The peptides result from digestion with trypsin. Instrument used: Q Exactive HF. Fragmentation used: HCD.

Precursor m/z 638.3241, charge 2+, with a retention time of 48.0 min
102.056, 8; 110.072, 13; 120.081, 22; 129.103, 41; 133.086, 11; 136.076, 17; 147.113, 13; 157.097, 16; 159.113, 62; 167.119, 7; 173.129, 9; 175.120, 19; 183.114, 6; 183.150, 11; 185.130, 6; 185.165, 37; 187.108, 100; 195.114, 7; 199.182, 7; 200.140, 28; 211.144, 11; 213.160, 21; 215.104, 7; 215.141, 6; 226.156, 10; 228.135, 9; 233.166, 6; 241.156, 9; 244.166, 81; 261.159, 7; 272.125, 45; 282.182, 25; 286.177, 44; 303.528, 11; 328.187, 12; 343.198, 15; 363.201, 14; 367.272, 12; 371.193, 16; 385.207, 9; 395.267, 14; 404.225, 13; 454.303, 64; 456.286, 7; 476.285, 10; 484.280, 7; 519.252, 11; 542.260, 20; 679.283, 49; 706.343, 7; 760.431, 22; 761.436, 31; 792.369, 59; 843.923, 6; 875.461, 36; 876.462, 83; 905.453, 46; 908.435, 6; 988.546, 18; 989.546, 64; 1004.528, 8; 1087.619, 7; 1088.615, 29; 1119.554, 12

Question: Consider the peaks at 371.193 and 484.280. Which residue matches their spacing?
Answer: Here the gap is 113.087, a match for leucine or isoleucine (L/I) with its residue mass of 113.084.

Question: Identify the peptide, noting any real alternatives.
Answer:
* GVDVLLC[+57.0215]DTAGR (99%)

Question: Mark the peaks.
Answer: {"129.103": "a2", "157.097": "b2", "175.120": "y1", "272.125": "b3", "328.187": "int(DVL)", "343.198": "a4", "371.193": "b4", "404.225": "y4", "456.286": "a5", "484.280": "b5", "519.252": "y5", "679.283": "y6", "792.369": "y7", "905.453": "y8", "1004.528": "y9", "1119.554": "y10"}

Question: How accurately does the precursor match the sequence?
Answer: The theoretical m/z is 638.3217, which gives an error of +3.7 ppm.

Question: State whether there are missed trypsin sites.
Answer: None were missed.

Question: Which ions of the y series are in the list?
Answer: y1, y4, y5, y6, y7, y8, y9 and y10.

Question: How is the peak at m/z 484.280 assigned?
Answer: m/z 484.280 corresponds to b5, i.e. the first 5 residues (GVDVL), charge 1+.